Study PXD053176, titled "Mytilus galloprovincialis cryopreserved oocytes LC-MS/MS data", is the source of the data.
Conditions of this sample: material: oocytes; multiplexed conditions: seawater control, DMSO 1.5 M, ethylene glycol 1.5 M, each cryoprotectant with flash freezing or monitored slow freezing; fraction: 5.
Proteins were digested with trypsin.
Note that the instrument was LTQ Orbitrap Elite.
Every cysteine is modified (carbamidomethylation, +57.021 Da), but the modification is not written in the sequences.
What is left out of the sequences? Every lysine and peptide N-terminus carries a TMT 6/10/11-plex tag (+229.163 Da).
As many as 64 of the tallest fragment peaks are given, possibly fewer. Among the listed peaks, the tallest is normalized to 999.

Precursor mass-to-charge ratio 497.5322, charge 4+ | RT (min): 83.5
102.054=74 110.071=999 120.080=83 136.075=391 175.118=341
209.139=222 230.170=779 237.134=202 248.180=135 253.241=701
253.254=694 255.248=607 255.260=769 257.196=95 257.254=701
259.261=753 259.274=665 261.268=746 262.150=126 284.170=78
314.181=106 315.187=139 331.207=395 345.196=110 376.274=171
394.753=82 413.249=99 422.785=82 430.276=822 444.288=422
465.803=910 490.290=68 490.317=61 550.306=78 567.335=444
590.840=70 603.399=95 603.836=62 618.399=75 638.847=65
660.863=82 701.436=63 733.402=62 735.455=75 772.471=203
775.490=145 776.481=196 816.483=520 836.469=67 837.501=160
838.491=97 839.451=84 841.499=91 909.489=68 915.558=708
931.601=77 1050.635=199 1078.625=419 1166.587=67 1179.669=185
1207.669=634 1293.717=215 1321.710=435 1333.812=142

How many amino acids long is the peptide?
The peptide is 13 residues long.

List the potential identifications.
1. DKNVYENVHVGVR: 0.99

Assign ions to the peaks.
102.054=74[Imm-E] 110.071=999[Imm-H] 120.080=83[?] 136.075=391[Imm-Y] 175.118=341[y1]
209.139=222[?] 230.170=779[intact tag] 237.134=202[?] 248.180=135[?] 253.241=701[?]
253.254=694[?] 255.248=607[?] 255.260=769[?] 257.196=95[?] 257.254=701[?]
259.261=753[?] 259.274=665[?] 261.268=746[?] 262.150=126[?] 284.170=78[y5(2+)]
314.181=106[y3-NH3] 315.187=139[?] 331.207=395[y3] 345.196=110[b1] 376.274=171[?]
394.753=82[?] 413.249=99[y4-NH3] 422.785=82[?] 430.276=822[y4] 444.288=422[?]
465.803=910[?] 490.290=68[?] 490.317=61[?] 550.306=78[y5-NH3] 567.335=444[y5]
590.840=70[?] 603.399=95[?] 603.836=62[?] 618.399=75[?] 638.847=65[?]
660.863=82[?] 701.436=63[?] 733.402=62[?] 735.455=75[?] 772.471=203[?]
775.490=145[?] 776.481=196[?] 816.483=520[?] 836.469=67[?] 837.501=160[?]
838.491=97[?] 839.451=84[?] 841.499=91[?] 909.489=68[y8] 915.558=708[b4]
931.601=77[?] 1050.635=199[a5] 1078.625=419[b5] 1166.587=67[?] 1179.669=185[a6]
1207.669=634[b6] 1293.717=215[a7] 1321.710=435[b7] 1333.812=142[?]

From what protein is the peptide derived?
DUF229 domain containing protein (MGAL_10B011742, A0A8B6GZP1), residues 146 to 158 (other genes whose proteins hold it: 1).

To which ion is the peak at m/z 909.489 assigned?
m/z 909.489 represents y8, namely the last 8 residues (ENVHVGVR), charge 1+.